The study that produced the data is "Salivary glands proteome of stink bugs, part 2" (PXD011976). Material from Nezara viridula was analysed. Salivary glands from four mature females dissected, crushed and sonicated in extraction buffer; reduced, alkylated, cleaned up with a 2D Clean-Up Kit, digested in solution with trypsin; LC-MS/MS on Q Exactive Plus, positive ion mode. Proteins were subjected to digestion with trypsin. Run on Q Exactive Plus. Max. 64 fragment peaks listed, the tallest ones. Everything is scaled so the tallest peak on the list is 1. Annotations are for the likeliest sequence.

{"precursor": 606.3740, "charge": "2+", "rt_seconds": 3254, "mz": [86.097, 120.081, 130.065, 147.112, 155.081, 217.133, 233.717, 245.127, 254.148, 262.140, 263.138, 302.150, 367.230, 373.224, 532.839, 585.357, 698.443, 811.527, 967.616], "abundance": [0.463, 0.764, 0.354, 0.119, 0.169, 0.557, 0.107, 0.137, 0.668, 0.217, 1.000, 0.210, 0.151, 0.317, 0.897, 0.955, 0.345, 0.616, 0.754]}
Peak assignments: {"147.112": "y1 +K", "262.140": "y2 +D", "585.357": "y5 +PLI", "698.443": "y6 +L", "811.527": "y7 +L", "967.616": "y9 +GV", "532.839": "y10(2+) +P", "245.127": "b2 +FP", "302.150": "b3 +G", "217.133": "a2", "155.081": "PG internal", "254.148": "PGV internal", "367.230": "PGVL internal", "86.097": "imm(L/I)", "120.081": "imm(F)"}
Ranked matches:
* FPGVLLPLIDK - firm, 99%
Elemental formula: C60H98N12O14
Precursor error: +0.7 ppm
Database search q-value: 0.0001
Protein match: Transcription factor 25 (NEZAVI_LOCUS5203, A0A9P0H0U6)
Position in protein: 419-429
Neutral mass: 1210.733 Da
Order taken from the database: P7-I9